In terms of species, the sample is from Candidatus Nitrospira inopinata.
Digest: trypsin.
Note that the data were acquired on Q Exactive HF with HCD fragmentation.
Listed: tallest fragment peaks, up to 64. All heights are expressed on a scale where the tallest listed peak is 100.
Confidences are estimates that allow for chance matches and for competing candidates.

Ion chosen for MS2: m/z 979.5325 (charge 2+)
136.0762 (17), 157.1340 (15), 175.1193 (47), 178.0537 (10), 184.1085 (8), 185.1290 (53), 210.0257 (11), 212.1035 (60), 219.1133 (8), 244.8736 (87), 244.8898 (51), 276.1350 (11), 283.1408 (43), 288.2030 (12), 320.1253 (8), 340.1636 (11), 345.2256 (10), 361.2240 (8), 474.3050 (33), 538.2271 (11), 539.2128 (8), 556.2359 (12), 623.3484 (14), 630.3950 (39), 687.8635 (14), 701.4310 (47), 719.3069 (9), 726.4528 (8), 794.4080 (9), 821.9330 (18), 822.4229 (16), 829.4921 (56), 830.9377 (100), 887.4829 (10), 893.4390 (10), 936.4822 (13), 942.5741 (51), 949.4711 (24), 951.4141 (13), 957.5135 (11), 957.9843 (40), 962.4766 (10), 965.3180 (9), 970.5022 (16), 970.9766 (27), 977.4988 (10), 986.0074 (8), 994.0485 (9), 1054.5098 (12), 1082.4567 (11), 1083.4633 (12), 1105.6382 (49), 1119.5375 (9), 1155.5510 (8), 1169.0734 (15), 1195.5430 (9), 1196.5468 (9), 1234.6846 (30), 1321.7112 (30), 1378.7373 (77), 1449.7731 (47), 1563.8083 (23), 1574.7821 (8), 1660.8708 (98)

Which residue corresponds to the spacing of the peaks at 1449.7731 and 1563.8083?
The residue mass of asparagine (N) is 114.0429, which matches the gap of 114.0352.

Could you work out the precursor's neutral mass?
1957.050 Da, i.e. (m/z − 1.00728) × 2.

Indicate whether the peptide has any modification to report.
No, there is none to report.

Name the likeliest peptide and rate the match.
{"IAIPNAGSEYLQAGVSVLR": 0.90}

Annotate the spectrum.
ion	m/z
immonium Y	136.0762
a2	157.1340
y1	175.1193
internal PN-CO	184.1085
b2	185.1290
internal PN	212.1035
internal PNA	283.1408
y2	288.2030
internal PNAG	340.1636
y4	474.3050
internal PNAGSE	556.2359
y6	630.3950
y7	701.4310
y16-H2O++	821.9330
y16-NH3++	822.4229
y8	829.4921
y16++	830.9377
y17++	887.4829
y9	942.5741
y10	1105.6382
y11	1234.6846
y12	1321.7112
y13	1378.7373
y14	1449.7731
y15	1563.8083
y16	1660.8708

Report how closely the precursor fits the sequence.
Using the theoretical m/z of 979.5389, one obtains an error of -6.5 ppm.

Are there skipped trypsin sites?
It has none.